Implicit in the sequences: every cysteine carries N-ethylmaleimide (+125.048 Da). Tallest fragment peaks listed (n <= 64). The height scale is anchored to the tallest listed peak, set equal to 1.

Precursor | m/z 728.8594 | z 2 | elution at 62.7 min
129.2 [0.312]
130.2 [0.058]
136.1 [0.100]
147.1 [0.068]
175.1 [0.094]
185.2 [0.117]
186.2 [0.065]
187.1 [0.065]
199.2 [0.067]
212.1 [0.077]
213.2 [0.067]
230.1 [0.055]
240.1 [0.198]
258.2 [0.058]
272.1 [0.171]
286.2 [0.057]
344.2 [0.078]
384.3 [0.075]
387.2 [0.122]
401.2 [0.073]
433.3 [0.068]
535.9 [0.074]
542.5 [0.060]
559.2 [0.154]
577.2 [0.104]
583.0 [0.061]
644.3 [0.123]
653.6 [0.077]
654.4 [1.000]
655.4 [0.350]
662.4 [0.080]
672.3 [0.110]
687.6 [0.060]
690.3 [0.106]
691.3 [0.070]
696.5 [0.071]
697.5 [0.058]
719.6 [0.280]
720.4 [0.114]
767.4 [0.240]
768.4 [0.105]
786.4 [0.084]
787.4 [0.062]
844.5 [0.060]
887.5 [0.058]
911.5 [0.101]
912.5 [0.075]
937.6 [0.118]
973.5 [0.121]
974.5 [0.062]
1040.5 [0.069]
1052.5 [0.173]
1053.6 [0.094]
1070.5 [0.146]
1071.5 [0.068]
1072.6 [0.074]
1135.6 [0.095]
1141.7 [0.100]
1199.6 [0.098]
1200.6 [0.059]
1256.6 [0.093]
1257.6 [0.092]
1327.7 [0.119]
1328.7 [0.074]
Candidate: [Acetyl]-SQM[Oxidation]DGLIPGVEPR
Est. probability: 70%
Next best: something else - 30%
Measured neutral mass: 1455.704 Da
Fragment matches:
175.1 → y_1
272.1 → y_2
401.2 → y_3
654.4 → y_6
767.4 → y_7
937.6 → y_9
1052.5 → y_10
1199.6 → y_11
1327.7 → y_12
258.2 → b_2
577.2 → b_5
690.3 → b_6
240.1 → b_2-H2O
387.2 → b_3-H2O
559.2 → b_5-H2O
672.3 → b_6-H2O
786.4 → b_7-NH3
230.1 → a_2
655.4 → y_6 13C
768.4 → y_7 13C
1053.6 → y_10 13C
1200.6 → y_11 13C
1328.7 → y_12 13C

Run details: Species listed for the study: Homo sapiens and Mus musculus. Conditions of this sample: extract: in-gel tryptic digest. Digestion of the proteins employed trypsin. Data were collected with HCD fragmentation on Orbitrap Fusion Lumos. The fragment scans are low resolution (about ±0.5 m/z).